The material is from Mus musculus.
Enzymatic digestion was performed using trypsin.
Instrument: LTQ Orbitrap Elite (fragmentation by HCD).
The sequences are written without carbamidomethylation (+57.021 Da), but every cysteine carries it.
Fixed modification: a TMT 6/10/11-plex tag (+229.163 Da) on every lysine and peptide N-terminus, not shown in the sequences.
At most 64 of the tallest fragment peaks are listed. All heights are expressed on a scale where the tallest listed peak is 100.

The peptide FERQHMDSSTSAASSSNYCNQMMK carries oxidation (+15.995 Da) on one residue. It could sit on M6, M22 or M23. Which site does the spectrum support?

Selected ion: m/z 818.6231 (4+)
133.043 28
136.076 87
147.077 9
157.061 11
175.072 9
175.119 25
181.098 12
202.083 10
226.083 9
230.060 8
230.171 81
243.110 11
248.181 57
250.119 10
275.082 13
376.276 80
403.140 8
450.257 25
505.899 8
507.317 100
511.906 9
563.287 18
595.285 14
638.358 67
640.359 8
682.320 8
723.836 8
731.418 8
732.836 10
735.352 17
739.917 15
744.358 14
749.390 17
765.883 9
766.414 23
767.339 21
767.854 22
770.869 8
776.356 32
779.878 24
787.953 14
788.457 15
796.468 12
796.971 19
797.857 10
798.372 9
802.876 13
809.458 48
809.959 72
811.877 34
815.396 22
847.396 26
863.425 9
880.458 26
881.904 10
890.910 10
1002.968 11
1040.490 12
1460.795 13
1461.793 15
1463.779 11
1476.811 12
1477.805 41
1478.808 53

y(3) at 638.358, b(11)++ at 776.356 and b(12)++ at 811.877: consistent with M6, not with M22. Evidence: y(2) at 507.317, y(3) at 638.358 and b(12)++ at 811.877. Fits M6. Does not fit M23. M6 bears the modification, and the peptide is FERQHM[+15.9949]DSSTSAASSSNYCNQMMK.

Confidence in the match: confident
Annotation: [(507.317, "y(2)"), (136.076, "immonium Y"), (230.171, "whole tag"), (376.276, "y(1)"), (638.358, "y(3)"), (811.877, "b(12)++"), (776.356, "b(11)++"), (133.043, "immonium C(cam)"), (847.396, "b(13)++"), (880.458, "y(5)"), (766.414, "y(4)"), (749.390, "y(4)-NH3"), (595.285, "b(7)++"), (275.082, "int CN"), (802.876, "b(12)-H2O++"), (1040.490, "y(6)"), (157.061, "int SS-H2O"), (243.110, "int NQ"), (202.083, "int SN"), (890.910, "b(14)++"), (732.836, "b(10)++"), (881.904, "b(14)-H2O++"), (863.425, "y(5)-NH3"), (147.077, "int SS-CO"), (175.072, "int SS"), (403.140, "int CNQ"), (723.836, "b(10)-H2O++"), (682.320, "b(9)++")]